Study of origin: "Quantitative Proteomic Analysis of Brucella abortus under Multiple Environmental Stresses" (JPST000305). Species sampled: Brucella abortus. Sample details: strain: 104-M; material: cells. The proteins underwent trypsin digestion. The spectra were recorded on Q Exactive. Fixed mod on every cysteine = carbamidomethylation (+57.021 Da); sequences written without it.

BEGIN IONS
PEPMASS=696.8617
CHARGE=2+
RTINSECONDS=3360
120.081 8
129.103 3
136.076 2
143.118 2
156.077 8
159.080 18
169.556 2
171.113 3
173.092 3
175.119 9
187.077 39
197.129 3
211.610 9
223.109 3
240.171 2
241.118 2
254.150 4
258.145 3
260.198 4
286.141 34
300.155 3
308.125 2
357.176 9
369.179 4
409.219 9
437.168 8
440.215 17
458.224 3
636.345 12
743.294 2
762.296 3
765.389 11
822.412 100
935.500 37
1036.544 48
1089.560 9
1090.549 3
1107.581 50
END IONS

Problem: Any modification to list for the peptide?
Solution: No modifications to list.

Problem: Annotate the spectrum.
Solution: imm. F = 120.081 | int. AV-CO = 143.118 | int. AV = 171.113 | int. AT = 173.092 | y1 = 175.119 | a3 = 258.145 | b3 = 286.141 | int. IGE = 300.155 | b4 = 357.176 | y3 = 409.219 | b5-H2O = 440.215 | b5 = 458.224 | y5 = 636.345 | y6 = 765.389 | y7 = 822.412 | y8 = 935.500 | y9 = 1036.544 | y10-H2O = 1089.560 | y10-NH3 = 1090.549 | y10 = 1107.581

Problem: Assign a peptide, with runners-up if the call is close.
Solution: DAVATIGENISFR (0.99)

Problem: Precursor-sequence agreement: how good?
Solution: The expected m/z is 696.8595, making the error +3.1 ppm.

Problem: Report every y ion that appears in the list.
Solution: y1, y3, y5, y6, y7, y8, y9 and y10.

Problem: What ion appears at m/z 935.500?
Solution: m/z 935.500 is assigned as y8, that is, the last 8 residues (IGENISFR), charge 1+.